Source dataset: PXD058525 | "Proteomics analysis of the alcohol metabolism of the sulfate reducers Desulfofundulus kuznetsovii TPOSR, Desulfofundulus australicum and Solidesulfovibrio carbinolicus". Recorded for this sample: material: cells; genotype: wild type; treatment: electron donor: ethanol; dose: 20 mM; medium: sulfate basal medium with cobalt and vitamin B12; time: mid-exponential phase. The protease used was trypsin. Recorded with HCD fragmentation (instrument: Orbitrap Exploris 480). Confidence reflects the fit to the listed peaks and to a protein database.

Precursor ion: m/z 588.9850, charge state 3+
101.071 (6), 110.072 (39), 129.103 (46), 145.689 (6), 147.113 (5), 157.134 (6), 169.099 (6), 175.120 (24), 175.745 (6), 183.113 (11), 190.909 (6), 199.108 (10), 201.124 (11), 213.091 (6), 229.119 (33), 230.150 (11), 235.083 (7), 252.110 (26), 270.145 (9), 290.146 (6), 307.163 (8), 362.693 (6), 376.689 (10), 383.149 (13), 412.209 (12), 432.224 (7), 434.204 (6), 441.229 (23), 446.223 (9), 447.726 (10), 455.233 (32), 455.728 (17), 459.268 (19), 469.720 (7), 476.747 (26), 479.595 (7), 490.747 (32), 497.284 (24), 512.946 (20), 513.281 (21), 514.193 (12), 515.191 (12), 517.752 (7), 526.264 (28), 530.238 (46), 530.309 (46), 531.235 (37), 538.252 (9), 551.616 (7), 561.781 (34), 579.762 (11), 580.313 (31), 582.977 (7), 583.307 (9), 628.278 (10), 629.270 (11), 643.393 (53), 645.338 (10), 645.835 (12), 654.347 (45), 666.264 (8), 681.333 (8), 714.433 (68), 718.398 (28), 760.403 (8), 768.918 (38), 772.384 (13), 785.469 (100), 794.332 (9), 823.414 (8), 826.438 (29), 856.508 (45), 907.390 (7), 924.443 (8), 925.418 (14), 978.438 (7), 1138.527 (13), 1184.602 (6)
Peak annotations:
101.071 imm. Q
110.072 imm. H
175.120 y1
201.124 a2
229.119 b2
230.150 TK internal
441.229 b4-NH3
446.223 b8-H2O(2+)
455.233 b8(2+)
459.268 y4
490.747 b9(2+)
497.284 y10(2+)
512.946 y15(3+)
513.281 y5-NH3
517.752 b10-NH3(2+)
526.264 b10(2+)
530.309 y5
561.781 b11(2+)
582.977 prec-H2O(3+)
583.307 prec-NH3(3+)
643.393 y6
645.338 b13-NH3(2+)
645.835 y13-NH3(2+)
654.347 y13(2+)
714.433 y7
718.398 y14(2+)
760.403 y15-NH3(2+)
768.918 y15(2+)
772.384 b7
785.469 y8
826.438 y16(2+)
856.508 y9
Peptide: LDTKEGQHAAAIAANVR
P(correct): 0.99
Next best: nothing close
Modified residues: none
Bonds covered: 12 of 16
Source protein: DNA-directed RNA polymerase subunit beta (rpoB, A0A4P6HLU9)
Position in protein: 956-972
Observed mass: 1763.933 Da